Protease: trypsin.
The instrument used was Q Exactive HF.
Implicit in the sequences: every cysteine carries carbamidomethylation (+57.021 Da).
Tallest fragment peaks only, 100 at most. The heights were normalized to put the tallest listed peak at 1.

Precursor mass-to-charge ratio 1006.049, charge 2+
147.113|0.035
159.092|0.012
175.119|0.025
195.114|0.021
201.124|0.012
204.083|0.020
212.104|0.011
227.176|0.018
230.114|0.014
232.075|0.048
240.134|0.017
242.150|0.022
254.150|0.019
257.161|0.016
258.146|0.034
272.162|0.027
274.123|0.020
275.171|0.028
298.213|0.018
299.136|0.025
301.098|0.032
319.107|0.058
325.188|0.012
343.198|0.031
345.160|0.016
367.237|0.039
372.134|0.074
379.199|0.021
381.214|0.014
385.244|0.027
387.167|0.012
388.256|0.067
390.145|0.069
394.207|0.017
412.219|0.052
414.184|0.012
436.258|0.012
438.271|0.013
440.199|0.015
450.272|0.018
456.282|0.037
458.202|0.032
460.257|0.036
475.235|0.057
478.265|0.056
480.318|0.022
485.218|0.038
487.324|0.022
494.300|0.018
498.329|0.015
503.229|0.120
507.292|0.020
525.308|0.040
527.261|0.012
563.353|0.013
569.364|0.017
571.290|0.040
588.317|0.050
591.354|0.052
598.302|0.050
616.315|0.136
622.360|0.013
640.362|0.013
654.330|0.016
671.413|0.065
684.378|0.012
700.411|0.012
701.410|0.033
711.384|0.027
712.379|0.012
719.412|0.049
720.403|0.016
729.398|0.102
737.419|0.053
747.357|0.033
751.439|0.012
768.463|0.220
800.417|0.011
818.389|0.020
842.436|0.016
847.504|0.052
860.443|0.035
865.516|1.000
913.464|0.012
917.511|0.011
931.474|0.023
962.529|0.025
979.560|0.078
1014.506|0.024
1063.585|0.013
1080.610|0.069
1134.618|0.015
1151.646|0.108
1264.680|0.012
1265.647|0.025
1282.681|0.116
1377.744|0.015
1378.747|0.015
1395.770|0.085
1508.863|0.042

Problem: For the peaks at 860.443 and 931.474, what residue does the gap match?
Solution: gap=71.031; residue=alanine (A); residue mass=71.037

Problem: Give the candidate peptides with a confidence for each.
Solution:
#1 CASALLLMATNPPPSVLQK - very high, 99%

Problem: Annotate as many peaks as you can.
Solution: 865.52 [y8]; 768.46 [y7]; 616.32 [b6]; 503.23 [b5]; 1282.68 [y12]; 1151.65 [y11]; 729.40 [b7]; 1395.77 [y13]; 979.56 [y9]; 372.13 [b4-H2O]; 390.15 [b4]; 1080.61 [y10]; 388.26 [y3]; 671.41 [y6]; 319.11 [b3]; 475.24 [a5]; 478.27 [int(PPPSV)]; 591.35 [int(PPPSVL)]; 847.50 [y8-H2O]; 598.30 [b6-H2O]; 588.32 [a6]; 232.08 [b2]; 1508.86 [y14]; 525.31 [int(PSVLQ)]; 485.22 [b5-H2O]; 860.44 [b8]; 147.11 [y1]; 258.15 [y2-NH3]; 301.10 [b3-H2O]; 343.20 [int(ASAL)]; 275.17 [y2]; 385.24 [int(SALL)]; 272.16 [int(SAL)]; 711.38 [b7-H2O]; 962.53 [y9-NH3]; 1265.65 [y12-NH3]; 1014.51 [b10-H2O]; 931.47 [b9]; 242.15 [int(LQ)]; 487.32 [y4]; 195.11 [int(PP)]; 379.20 [int(PPPS)]; 204.08 [a2]; 254.15 [int(SAL-H2O)]; 298.21 [int(ALL)]; 494.30 [int(PPSVL)]; 227.18 [int(LL)]; 842.44 [b8-H2O]; 257.16 [y2-H2O]; 1134.62 [y11-NH3]; 1378.75 [y13-NH3]; 230.11 [int(ASA)]; 381.21 [int(PPSV)]; 622.36 [int(PPSVLQ)]; 1063.59 [y10-NH3]; 913.46 [b9-H2O]; 751.44 [y7-NH3]; 1264.68 [y12-H2O]; 212.10 [int(NP)]; 917.51 [y18-NH3^2]

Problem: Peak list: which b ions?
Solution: b2, b3, b4, b5, b6, b7, b8 and b9.

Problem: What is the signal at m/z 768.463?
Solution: Assignment for m/z 768.463: y7, i.e. the last 7 residues (PPSVLQK), charge 1+.

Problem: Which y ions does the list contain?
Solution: y1, y2, y3, y4, y6, y7, y8, y9, y10, y11, y12, y13 and y14.